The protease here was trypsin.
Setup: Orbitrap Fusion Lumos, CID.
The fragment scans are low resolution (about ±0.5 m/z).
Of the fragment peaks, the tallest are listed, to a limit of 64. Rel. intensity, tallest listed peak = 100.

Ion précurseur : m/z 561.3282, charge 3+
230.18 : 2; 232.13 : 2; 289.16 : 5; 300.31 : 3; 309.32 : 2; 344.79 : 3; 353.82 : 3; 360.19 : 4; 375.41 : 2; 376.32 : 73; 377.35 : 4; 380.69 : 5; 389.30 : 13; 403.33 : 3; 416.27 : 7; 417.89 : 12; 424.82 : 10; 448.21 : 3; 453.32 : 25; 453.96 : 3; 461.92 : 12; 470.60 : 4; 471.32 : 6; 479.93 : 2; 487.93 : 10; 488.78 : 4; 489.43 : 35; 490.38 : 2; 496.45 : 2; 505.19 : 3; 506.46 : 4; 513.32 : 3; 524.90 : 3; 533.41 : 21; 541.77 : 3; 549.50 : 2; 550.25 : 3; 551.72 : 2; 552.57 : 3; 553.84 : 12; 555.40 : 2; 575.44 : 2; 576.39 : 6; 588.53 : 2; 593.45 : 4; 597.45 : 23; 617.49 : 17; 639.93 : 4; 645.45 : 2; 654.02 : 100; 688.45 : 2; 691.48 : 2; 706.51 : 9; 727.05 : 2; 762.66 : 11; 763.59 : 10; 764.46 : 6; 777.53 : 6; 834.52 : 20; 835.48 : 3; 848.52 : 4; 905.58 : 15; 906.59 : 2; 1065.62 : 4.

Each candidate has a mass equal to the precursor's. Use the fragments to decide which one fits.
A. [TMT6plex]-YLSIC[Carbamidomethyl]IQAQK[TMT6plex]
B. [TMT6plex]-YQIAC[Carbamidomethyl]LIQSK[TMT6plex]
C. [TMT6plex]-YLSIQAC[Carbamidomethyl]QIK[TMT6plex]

Candidate C.

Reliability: almost certain, 99%
Peak identities:
- 376.32: y1
- 489.43: y2
- 617.49: y3
- 309.32: y3²⁺
- 777.53: y4
- 389.30: y4²⁺
- 848.52: y5
- 424.82: y5²⁺
- 506.46: b2
- 593.45: b3
- 706.51: b4
- 834.52: b5
- 417.89: b5²⁺
- 905.58: b6
- 453.32: b6²⁺
- 1065.62: b7
- 533.41: b7²⁺
- 597.45: b8²⁺
- 654.02: b9²⁺
- 688.45: b4-H2O
- 377.35: y1 13C
- 490.38: y2 13C
- 835.48: b5 13C
- 906.59: b6 13C